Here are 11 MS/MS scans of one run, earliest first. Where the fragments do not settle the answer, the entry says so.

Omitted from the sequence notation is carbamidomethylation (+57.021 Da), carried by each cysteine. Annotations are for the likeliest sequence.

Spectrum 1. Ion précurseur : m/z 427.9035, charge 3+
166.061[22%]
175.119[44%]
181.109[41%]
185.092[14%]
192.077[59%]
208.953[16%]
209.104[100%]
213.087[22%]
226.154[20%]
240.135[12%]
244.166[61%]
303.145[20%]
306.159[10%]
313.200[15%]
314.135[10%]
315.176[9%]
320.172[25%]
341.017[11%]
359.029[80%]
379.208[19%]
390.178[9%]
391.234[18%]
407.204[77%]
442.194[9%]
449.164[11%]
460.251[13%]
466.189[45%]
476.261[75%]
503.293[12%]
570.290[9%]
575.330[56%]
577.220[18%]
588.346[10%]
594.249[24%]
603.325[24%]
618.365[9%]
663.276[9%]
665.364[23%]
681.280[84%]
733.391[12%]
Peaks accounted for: 181.109 (a2), 209.104 (b2), 226.154 (y2-H2O), 244.166 (y2), 306.159 (b3), 391.234 (y3)
Peptide: AHPDTQKLFPK (45%)

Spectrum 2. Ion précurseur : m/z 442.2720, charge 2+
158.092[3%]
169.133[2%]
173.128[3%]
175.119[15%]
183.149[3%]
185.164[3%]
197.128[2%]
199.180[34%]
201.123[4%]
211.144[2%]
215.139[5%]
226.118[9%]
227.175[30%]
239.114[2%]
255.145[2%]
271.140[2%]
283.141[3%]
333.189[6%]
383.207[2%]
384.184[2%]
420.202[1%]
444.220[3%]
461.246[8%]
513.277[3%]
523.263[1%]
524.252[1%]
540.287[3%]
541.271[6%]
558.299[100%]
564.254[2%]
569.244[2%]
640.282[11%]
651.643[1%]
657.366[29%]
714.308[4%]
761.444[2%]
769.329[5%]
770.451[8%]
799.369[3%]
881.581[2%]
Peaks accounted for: 158.092 (y1-NH3), 169.133 (internal VP-CO), 175.119 (y1), 197.128 (internal VP), 199.180 (a2), 226.118 (internal PQ), 227.175 (b2), 271.140 (y5-NH3(2+)), 283.141 (internal PQG), 333.189 (y3), 444.220 (y4-NH3), 461.246 (y4), 540.287 (y5-H2O), 541.271 (y5-NH3), 558.299 (y5), 657.366 (y6), 770.451 (y7)
Peptide: ILVPQGTR (98%)
PTMs: none | Error: +0.8 ppm

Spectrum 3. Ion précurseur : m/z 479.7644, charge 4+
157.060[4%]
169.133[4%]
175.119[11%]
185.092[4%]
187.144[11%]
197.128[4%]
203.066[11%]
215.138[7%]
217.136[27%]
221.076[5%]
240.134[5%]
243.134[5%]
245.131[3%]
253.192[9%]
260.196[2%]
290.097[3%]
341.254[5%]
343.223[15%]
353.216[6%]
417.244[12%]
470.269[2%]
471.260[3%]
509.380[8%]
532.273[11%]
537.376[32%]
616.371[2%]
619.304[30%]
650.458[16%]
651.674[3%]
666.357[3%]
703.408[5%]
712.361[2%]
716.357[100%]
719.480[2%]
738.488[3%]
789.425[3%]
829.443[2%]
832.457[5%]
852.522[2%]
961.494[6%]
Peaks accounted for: 470.269 (y4-H2O), 471.260 (y4-NH3), 616.371 (y5), 666.357 (y11(2+)), 703.408 (y6), 829.443 (y14-NH3(2+)), 832.457 (y7), 961.494 (y8)
Peptide: IQTLEKELEESKQNVK (85%)
PTMs: none | Error: +1.2 ppm

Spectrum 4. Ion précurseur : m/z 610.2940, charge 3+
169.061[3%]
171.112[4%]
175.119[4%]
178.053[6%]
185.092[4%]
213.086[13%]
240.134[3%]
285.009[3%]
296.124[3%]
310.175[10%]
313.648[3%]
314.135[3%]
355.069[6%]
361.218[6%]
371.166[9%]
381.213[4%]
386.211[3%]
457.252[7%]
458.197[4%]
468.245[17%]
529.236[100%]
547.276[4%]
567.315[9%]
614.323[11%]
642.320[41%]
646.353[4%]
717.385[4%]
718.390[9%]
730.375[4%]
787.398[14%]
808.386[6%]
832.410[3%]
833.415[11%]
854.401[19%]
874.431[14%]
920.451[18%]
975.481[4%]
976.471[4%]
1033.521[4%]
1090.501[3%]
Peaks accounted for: 185.092 (internal PD-CO), 213.086 (internal PD), 296.124 (internal PDT-H2O), 310.175 (y2), 314.135 (internal PDT), 381.213 (y3), 458.197 (internal GRED), 468.245 (y4), 529.236 (b5), 567.315 (y5), 614.323 (a6), 642.320 (b6), 730.375 (y6), 787.398 (y7), 854.401 (b8), 874.431 (y8), 975.481 (y9), 1090.501 (y10)
Peptide: AGREDIPDTSGYVSAYK (99%)
PTMs: none | Error: -2.0 ppm

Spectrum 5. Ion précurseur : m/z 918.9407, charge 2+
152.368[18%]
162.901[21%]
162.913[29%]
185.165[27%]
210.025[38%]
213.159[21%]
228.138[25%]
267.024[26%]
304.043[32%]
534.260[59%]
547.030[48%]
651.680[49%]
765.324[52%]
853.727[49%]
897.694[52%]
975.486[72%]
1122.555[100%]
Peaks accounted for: 185.165 (a2), 213.159 (b2), 534.260 (y6), 975.486 (y10), 1122.555 (y11)
Peptide: VIGNDSEFQAELSGAGSR (60%)

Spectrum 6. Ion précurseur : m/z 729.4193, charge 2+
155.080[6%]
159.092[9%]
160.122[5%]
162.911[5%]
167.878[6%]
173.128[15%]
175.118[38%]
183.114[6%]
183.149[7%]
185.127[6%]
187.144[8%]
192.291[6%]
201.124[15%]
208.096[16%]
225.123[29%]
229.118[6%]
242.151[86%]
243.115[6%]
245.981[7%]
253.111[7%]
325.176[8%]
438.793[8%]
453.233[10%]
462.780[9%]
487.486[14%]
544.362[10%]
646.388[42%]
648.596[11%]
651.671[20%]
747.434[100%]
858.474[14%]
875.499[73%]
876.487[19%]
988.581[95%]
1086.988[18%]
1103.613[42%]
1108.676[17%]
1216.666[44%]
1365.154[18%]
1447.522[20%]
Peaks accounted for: 173.128 (internal SL-CO), 175.118 (y1), 183.114 (internal SL-H2O), 201.124 (internal SL), 225.123 (b2-NH3), 229.118 (internal VE), 242.151 (b2), 453.233 (b4-NH3), 646.388 (y6), 747.434 (y7), 988.581 (y9), 1216.666 (y11)
Peptide: LQVEQITGSLTIR (55%) or LQVEIQTGSLTIR (25%)
Two adjacent residues could be the other way round.

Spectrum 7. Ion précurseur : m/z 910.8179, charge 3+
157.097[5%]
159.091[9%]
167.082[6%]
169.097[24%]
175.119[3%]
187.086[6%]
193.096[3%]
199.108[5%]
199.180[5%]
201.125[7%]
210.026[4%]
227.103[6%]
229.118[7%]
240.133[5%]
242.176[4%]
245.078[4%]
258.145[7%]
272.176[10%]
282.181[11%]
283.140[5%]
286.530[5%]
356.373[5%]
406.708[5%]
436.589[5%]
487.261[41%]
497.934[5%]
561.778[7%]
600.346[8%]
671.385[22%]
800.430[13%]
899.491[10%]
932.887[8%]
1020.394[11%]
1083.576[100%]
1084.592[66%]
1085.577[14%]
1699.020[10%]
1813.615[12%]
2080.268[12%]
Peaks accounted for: 157.097 (internal GV), 159.091 (W immonium), 169.097 (internal AP), 175.119 (y1), 199.108 (internal PE-CO), 201.125 (internal VE-CO), 227.103 (internal PE), 229.118 (internal VE), 240.133 (internal APA), 258.145 (internal KE), 272.176 (a2), 282.181 (internal PAL), 487.261 (y5), 600.346 (y6), 671.385 (y7), 800.430 (y8), 899.491 (y9), 1083.576 (y11)
Peptide: LWPEGADKEGVAPALLPSVEALPAGSR (90%)
PTMs: none | Error: -2.5 ppm

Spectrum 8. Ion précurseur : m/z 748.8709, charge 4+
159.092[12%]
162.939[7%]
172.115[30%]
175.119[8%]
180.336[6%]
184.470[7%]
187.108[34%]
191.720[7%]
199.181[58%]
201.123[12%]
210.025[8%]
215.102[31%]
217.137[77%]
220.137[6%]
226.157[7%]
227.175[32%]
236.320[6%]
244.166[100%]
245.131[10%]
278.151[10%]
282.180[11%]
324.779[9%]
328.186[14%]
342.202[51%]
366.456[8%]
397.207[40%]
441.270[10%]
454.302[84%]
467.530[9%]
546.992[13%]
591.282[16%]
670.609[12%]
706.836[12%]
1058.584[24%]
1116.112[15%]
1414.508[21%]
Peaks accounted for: no ion series assigned
Peptide: no confident match

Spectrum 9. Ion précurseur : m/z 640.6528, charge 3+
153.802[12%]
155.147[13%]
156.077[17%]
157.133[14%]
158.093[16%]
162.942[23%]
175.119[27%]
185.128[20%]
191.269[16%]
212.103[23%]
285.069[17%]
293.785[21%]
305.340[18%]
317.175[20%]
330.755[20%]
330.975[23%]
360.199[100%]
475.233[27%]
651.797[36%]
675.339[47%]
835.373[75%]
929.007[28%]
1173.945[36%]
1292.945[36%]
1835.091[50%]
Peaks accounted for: 158.093 (y1-NH3), 175.119 (y1), 360.199 (y3), 675.339 (y6), 835.373 (y7)
Peptide: FSPNLWGVALCTVDGQR (90%)
PTMs: only the fixed ones | Error: +0.3 ppm

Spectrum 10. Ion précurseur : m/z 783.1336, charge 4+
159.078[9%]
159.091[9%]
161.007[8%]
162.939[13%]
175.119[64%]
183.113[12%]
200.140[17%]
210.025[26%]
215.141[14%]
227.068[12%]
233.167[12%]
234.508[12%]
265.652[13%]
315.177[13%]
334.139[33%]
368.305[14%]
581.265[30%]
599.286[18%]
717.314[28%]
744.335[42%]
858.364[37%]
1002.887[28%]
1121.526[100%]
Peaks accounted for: no ion series assigned
Peptide: none found

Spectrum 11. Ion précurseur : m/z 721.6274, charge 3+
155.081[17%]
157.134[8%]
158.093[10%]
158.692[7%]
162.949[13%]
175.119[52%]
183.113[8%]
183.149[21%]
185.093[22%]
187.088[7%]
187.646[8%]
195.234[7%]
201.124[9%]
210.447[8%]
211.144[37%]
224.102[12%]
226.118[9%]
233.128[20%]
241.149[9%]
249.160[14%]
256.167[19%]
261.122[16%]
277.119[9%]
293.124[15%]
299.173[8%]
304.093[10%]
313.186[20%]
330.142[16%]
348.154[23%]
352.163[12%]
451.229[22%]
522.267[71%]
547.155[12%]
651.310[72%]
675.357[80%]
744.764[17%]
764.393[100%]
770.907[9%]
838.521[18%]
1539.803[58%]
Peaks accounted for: no ion series assigned
Peptide: none found

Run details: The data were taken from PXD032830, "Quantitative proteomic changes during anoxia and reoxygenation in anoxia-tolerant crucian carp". Recorded for this sample: organism: Carassius carassius. Proteins were proteolysed with trypsin. The instrument was Q Exactive.